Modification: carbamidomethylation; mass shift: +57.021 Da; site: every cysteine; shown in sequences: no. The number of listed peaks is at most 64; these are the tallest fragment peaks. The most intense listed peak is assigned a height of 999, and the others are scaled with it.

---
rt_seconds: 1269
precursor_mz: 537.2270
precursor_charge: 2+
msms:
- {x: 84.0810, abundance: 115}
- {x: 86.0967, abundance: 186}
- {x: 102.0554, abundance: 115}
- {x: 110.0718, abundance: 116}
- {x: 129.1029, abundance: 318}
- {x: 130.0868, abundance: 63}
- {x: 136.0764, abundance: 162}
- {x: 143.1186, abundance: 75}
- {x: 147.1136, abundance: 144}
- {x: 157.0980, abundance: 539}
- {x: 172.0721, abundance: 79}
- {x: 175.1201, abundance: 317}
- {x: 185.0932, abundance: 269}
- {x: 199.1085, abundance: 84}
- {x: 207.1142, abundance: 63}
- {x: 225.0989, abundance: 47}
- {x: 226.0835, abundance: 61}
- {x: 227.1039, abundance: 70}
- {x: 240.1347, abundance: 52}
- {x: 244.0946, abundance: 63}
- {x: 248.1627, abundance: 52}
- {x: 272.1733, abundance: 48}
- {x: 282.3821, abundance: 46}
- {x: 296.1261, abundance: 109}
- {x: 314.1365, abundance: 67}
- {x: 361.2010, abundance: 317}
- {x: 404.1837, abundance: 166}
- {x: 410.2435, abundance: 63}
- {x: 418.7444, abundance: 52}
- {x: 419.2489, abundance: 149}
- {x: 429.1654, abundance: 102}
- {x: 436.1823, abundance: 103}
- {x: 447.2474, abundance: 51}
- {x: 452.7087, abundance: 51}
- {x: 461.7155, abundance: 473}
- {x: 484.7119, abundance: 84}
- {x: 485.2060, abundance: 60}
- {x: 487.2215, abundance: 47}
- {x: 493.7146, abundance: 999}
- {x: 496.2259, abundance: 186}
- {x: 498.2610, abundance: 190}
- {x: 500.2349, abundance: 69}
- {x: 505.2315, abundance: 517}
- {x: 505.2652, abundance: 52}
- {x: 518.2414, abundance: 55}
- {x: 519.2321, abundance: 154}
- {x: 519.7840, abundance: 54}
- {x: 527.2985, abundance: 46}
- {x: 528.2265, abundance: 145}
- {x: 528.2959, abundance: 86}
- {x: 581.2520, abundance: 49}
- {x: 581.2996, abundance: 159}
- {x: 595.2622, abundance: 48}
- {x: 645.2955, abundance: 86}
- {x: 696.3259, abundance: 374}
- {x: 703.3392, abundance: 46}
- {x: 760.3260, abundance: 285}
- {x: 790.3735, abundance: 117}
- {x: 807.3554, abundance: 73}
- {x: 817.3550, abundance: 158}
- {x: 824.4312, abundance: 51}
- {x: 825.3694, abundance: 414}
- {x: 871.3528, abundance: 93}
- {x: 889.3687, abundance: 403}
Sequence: SPEDM(ox)HWR
Probability: 0.99
Formula: C45H64N14O15S
Theoretical neutral mass: 1072.4396 Da
Matched intensity: 66%
Bonds covered: 7 of 7
Residues whose order the peaks leave open: none
Ion assignments: 102.0554 imm(E) | 110.0718 imm(H) | 157.0980 a2 | 175.1201 y1 | 185.0932 b2 | 199.1085 internal-PE-28 | 227.1039 internal-PE | 296.1261 b3-18 | 314.1365 b3 | 361.2010 y2 | 429.1654 b4 | 436.1823 y6-18^2+ | 461.7155 y7-64^2+ | 484.7119 y7-18^2+ | 485.2060 y7-17^2+ | 493.7146 y7^2+ | 498.2610 y3 | 505.2315 prec-64^2+ | 528.2265 prec-18^2+ | 581.2996 y4-64 | 645.2955 y4 | 696.3259 y5-64 | 760.3260 y5 | 825.3694 y6-64 | 871.3528 y6-18 | 889.3687 y6

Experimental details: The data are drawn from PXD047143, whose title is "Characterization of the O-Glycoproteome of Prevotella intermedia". The sample material stems from Prevotella intermedia ATCC 25611 = DSM 20706. Recorded for this sample: strain: ATCC 25611. The sample was digested using trypsin. Which instrument? Orbitrap Fusion Lumos.